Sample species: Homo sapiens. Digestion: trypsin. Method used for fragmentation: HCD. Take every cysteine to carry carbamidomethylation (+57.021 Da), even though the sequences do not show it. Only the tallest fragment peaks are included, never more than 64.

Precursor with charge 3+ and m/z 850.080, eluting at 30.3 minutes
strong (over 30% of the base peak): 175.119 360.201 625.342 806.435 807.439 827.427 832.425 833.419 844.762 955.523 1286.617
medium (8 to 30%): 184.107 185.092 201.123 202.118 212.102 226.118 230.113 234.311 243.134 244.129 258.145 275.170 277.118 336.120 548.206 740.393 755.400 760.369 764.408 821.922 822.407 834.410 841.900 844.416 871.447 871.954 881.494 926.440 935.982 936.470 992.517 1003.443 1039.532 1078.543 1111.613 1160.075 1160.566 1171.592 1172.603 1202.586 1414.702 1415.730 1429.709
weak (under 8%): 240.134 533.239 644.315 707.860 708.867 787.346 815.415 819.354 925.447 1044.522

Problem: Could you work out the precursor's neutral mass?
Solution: 2547.218 Da, found by subtracting 1.00728 from the m/z and multiplying the difference by 3.

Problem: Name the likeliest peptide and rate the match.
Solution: QTYGDIEVDLKDTDKSSTYTLR - 90%

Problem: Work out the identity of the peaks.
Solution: 175.119 (y1) | 202.118 (a2) | 212.102 (b2-18) | 230.113 (b2) | 336.120 (internal-YGD) | 548.206 (b5-17) | 707.860 (y12^2+) | 740.393 (y6) | 755.400 (y13-18^2+) | 764.408 (y13^2+) | 821.922 (y14^2+) | 827.427 (y7) | 844.416 (parent-17^3+) | 871.447 (y15^2+) | 935.982 (y16^2+) | 955.523 (y8) | 992.517 (y17^2+) | 1003.443 (b9-18) | 1078.543 (y19^2+) | 1160.075 (y20^2+) | 1171.592 (y10) | 1172.603 (y10 isotope) | 1286.617 (y11) | 1414.702 (y12)

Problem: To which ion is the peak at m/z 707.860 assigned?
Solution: The identity of the m/z 707.860 peak is y12^2+: the last 12 residues (KDTDKSSTYTLR), charge 2+.

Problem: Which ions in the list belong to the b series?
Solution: b2.